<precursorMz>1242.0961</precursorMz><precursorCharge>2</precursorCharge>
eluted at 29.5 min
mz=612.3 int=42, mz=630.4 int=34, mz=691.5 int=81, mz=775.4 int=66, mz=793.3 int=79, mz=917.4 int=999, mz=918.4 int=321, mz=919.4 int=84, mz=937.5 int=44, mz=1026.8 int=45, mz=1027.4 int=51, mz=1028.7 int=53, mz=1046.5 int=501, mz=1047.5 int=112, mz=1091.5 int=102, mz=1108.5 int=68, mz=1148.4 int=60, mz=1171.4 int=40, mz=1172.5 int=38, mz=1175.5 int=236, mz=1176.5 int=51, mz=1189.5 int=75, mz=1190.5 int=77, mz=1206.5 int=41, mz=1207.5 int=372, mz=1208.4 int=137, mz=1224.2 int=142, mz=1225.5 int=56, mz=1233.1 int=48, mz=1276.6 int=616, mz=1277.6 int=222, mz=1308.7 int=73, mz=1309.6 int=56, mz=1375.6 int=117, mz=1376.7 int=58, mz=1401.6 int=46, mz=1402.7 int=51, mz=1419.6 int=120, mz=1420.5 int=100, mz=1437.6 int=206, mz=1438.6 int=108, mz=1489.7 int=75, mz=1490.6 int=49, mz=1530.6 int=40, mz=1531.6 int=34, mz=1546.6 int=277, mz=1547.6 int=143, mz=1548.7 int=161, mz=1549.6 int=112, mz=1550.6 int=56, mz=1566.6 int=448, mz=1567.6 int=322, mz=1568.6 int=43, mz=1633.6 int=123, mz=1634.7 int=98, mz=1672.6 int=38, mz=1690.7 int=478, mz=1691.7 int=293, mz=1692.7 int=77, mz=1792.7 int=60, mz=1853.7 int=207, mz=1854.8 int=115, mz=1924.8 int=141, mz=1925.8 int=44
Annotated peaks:
| m/z | ion |
|---|---|
| 691.5 | y7 |
| 917.4 | y9 |
| 1046.5 | y10 |
| 1175.5 | y11 |
| 1276.6 | y12 |
| 1375.6 | y13 |
| 1489.7 | y14 |
| 1546.6 | y15 |
| 1633.6 | y16 |
| 1690.7 | y17 |
| 1853.7 | y18 |
| 1924.8 | y19 |
| 630.4 | b6 |
| 793.3 | b7 |
| 937.5 | b9 |
| 1108.5 | b11 |
| 1207.5 | b12 |
| 1308.7 | b13 |
| 1437.6 | b14 |
| 1566.6 | b15 |
| 1792.7 | b17 |
| 1672.6 | y17-H2O |
| 612.3 | b6-H2O |
| 775.4 | b7-H2O |
| 1189.5 | b12-H2O |
| 1190.5 | b12-NH3 |
| 1419.6 | b14-H2O |
| 1548.7 | b15-H2O |
| 1091.5 | y21^2+ or b11-NH3 |
| 1233.1 | p-H2O^2+ |
| 918.4 | y9 isotope |
| 1047.5 | y10 isotope |
| 1176.5 | y11 isotope |
| 1208.4 | b12 isotope |
| 1277.6 | y12 isotope |
| 1309.6 | b13 isotope |
| 1376.7 | y13 isotope |
| 1438.6 | b14 isotope |
| 1490.6 | y14 isotope |
| 1547.6 | y15 isotope |
| 1567.6 | b15 isotope |
| 1634.7 | y16 isotope |
| 1691.7 | y17 isotope |
| 1854.8 | y18 isotope |
| 1925.8 | y19 isotope |
Best candidate: TSLEQAYGSGNVTEEPESGSLSIK
Posterior probability: 99%
PTMs: none; Calculated monoisotopic mass: 2482.1711 Da; Share of listed intensity explained: 87%; Backbone bonds with an ion: 12 of 23; Precursor neutral mass: 2482.178 Da

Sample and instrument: The sample was sourced from Eubacterium limosum. Cells lysed (RIPA, urea/thiourea), TCA precipitated, reduced, alkylated, trypsin digested; online 2D LC (high-pH C18 in 8 fractions, then low-pH C18) on Orbitrap Fusion, data-dependent MS/MS. Conditions of this sample: strain: ATCC 8486; genome: CP019962.1; material: cells; treatment: gamma-butyrobetaine as growth substrate; dose: 50 mM; medium: defined anaerobic low salt medium. Protein digestion was performed with trypsin. The peptides were measured on Orbitrap Fusion. MS2 resolution: low (0.5 m/z tolerance).